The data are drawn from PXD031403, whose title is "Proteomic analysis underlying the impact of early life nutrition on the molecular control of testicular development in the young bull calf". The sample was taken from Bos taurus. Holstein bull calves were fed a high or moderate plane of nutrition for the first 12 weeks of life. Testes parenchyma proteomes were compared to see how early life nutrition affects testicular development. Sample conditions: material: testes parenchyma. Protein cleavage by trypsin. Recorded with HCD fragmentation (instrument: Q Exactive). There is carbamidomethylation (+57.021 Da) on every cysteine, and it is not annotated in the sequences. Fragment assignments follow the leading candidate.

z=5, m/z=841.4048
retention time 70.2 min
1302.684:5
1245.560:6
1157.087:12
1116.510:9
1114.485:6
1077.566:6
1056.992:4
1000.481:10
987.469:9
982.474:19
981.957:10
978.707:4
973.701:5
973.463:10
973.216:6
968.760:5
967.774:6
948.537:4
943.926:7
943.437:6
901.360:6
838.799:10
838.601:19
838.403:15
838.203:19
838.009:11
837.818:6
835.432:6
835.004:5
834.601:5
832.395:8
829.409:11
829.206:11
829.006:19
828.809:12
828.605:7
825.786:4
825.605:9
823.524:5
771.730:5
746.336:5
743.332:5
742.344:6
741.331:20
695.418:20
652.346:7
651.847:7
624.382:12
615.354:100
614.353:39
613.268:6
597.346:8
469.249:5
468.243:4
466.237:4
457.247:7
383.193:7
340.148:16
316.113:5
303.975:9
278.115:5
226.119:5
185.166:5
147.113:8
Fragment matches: y1 147.113 | y3 457.247 | y6 835.432 | y7 948.537 | y8 1077.566 | y10 1302.684 | y10^2 651.847 | y16^2 981.957 | b16^2 943.437 | b18^2 1056.992 | b25^3 967.774 | y16-NH3^2 973.463 | prec-CH4SO^5 828.605 | prec-H2O^5 837.818 | prec-NH3^5 838.009 | y10^2 13C 652.346 | prec-CH4SO^5 13C 828.809 | prec-CH4SO^5 13C2 829.006 | prec-CH4SO^5 13C3 829.206 | prec-NH3^5 13C 838.203 | prec-NH3^5 13C2 838.403 | prec-NH3^5 13C3 838.601
ID: NTVHDQEHIM(ox)EHLEGVINKPEAEM(ox)SPQELQLHYFK, fairly confident, 90%
PTMs: oxidation on M10 and oxidation on M24
Formula: C183H280N50O60S2
Bonds covered: 9 of 34
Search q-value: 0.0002
Residues the ladder does not order: N1-V16, I17-N18, P20-S25, P26-Q27, Q30-H32, Y33-F34